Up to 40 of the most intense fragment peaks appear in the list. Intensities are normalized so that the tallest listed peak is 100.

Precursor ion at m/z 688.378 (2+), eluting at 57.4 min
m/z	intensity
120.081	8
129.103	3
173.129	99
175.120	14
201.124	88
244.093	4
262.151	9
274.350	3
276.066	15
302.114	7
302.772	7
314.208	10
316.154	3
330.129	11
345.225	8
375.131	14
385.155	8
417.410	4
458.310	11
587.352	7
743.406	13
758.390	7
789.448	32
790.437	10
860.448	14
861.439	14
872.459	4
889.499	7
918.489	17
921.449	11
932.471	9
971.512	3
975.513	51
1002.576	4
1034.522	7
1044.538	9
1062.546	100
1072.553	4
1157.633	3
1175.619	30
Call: SLLSGETTELGLR
Estimated probability: 99%
Modified residues: none
Molecular formula: C58H102N16O22
Monoisotopic mass: 1374.7355 Da
Share of listed intensity explained: 70%
Taxon: Drosophila melanogaster
Precursor neutral mass: 1374.741 Da
Order not shown by the fragments: S1-L2, G11-L12
Fragment annotation:
175.120: y1
345.225: y3
458.310: y4
587.352: y5
789.448: y7
918.489: y8
975.513: y9
1062.546: y10
1175.619: y11
201.124: b2
314.208: b3
1044.538: y10-H2O
173.129: a2

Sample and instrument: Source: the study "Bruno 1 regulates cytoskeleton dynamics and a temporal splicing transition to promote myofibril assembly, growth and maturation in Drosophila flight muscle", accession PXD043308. The sample is from Drosophila melanogaster. Conditions of this sample: material: flight muscle. Cleaved with trypsin. Run on Q Exactive HF, fragmented with HCD.